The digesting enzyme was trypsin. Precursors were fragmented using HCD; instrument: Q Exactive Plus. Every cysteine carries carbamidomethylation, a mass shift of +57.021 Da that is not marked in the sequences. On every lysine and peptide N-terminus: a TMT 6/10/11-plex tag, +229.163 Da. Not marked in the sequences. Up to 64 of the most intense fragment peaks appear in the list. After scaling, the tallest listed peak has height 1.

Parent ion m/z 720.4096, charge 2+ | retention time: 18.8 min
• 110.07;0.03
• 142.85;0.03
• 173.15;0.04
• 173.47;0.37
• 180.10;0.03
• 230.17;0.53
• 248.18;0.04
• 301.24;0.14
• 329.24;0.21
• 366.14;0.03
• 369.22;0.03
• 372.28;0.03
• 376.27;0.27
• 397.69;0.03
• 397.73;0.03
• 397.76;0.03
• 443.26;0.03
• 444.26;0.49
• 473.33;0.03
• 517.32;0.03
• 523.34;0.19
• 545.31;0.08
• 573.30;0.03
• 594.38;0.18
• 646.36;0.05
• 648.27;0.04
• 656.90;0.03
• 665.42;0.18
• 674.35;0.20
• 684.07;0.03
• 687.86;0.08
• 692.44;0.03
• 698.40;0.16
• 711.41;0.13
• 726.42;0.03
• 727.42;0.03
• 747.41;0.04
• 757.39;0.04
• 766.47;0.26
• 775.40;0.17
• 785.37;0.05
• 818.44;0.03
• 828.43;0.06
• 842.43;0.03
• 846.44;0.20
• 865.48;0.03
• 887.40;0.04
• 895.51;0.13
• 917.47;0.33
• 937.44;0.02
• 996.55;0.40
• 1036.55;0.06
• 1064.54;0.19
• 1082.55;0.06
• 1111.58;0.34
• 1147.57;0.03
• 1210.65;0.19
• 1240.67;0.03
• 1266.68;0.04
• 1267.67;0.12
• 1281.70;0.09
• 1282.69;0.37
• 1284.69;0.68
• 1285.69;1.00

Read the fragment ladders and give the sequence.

The precursor ion at m/z 720.4096 carries charge 2+, so its neutral mass is 1438.805 Da.

y series, C-terminal end first, starting from the mass of water plus a proton (19.018):
y1 376.27: +357.25 = K(+229.16)
y2 523.34: +147.07 = F
y3 594.38: +71.04 = A
y4 665.42: +71.04 = A
y5 766.47: +101.05 = T
y6 895.51: +129.04 = E
y7 996.55: +101.04 = T
y8 1111.58: +115.03 = D
Beyond the last y ion, up to the whole peptide (MH+): 328.23 = V with the terminal +229.16

b ladder from the N-terminus, baseline proton = 1.007:
b1 329.24: +328.23 = V with the terminal +229.16
b2 444.26: +115.02 = D
b3 545.31: +101.05 = T
b4 674.35: +129.04 = E
b5 775.40: +101.05 = T
b6 846.44: +71.04 = A
b7 917.47: +71.03 = A
b8 1064.54: +147.07 = F
From the last b ion to the whole peptide (MH+, less water): 357.26 = K(+229.16)

The sequence assigned to this spectrum is VDTETAAFK, and its computed mass is 1438.807 Da.

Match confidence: 0.99
Labelled peaks: {"376.27": "y1+", "523.34": "y2+", "594.38": "y3+", "665.42": "y4+", "766.47": "y5+", "895.51": "y6+", "996.55": "y7+", "1111.58": "y8+", "329.24": "b1+", "444.26": "b2+", "545.31": "b3+", "674.35": "b4+", "775.40": "b5+", "846.44": "b6+", "917.47": "b7+", "1064.54": "b8+", "757.39": "b5-H2O+", "828.43": "b6-H2O+", "301.24": "a1+", "517.32": "a3+", "646.36": "a4+", "747.41": "a5+", "818.44": "a6+", "1036.55": "a8+", "711.41": "precursor-H2O++", "230.17": "whole tag"}